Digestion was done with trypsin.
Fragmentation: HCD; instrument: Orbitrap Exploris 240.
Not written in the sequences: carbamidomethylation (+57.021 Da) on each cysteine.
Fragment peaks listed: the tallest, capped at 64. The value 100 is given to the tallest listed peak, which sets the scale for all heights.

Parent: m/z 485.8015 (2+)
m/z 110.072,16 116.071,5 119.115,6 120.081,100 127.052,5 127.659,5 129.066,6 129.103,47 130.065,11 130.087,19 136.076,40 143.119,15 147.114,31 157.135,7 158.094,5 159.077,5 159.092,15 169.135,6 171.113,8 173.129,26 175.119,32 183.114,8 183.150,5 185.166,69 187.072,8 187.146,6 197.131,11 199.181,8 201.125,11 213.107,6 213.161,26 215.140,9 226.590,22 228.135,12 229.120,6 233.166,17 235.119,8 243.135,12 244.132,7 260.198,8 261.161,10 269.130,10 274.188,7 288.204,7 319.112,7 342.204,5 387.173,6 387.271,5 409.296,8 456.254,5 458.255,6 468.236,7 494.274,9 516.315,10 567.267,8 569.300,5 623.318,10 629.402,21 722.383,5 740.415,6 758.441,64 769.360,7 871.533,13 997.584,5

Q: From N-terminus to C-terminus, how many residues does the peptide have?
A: Residue count: 8.

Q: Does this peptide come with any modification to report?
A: No.

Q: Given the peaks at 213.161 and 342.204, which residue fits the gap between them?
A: Difference 129.043, in line with glutamate (E) (residue mass 129.043).

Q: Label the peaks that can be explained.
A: 158.094 = y1-NH3; 175.119 = y1; 185.166 = a2; 213.161 = b2; 274.188 = y2; 342.204 = b3; 387.271 = y3; 516.315 = y4; 629.402 = y5; 758.441 = y6; 871.533 = y7

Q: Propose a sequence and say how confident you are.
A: VLELEIVR (firm, 99%)